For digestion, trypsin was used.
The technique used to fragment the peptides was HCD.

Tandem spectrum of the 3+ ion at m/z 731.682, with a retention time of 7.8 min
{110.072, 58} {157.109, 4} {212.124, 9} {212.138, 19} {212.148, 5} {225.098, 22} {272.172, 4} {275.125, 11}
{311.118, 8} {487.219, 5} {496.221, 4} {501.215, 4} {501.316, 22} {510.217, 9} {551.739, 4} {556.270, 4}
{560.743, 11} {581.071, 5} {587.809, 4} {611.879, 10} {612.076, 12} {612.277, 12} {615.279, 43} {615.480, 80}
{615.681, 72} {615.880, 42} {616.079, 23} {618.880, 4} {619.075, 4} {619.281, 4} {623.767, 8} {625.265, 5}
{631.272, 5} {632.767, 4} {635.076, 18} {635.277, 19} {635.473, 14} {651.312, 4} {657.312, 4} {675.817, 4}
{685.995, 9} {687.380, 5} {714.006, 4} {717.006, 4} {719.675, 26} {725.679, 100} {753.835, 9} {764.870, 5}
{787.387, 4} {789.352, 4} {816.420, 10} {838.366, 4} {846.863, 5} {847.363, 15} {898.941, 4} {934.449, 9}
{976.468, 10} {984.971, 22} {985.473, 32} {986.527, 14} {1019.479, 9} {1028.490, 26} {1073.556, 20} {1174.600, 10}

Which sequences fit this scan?
1. HSTASHSSSHTSGIEADTKPR, secure

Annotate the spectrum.
110.072 is imm. H | 157.109 is y1-H2O | 225.098 is b2 | 272.172 is y2 | 501.215 is b10-H2O²⁺ | 501.316 is y4 | 510.217 is b10²⁺ | 551.739 is b11-H2O²⁺ | 560.743 is b11²⁺ | 587.809 is y11²⁺ | 623.767 is b13-H2O²⁺ | 632.767 is b13²⁺ | 685.995 is y20³⁺ | 687.380 is y6 | 725.679 is prec-H2O³⁺ | 753.835 is b15²⁺ | 789.352 is b16²⁺ | 816.420 is y7 | 846.863 is b17²⁺ | 934.449 is y18²⁺ | 976.468 is y19-NH3²⁺ | 984.971 is y19²⁺ | 985.473 is y19²⁺ M+1 | 986.527 is y9 | 1019.479 is y20-H2O²⁺ | 1028.490 is y20²⁺ | 1073.556 is y10 | 1174.600 is y11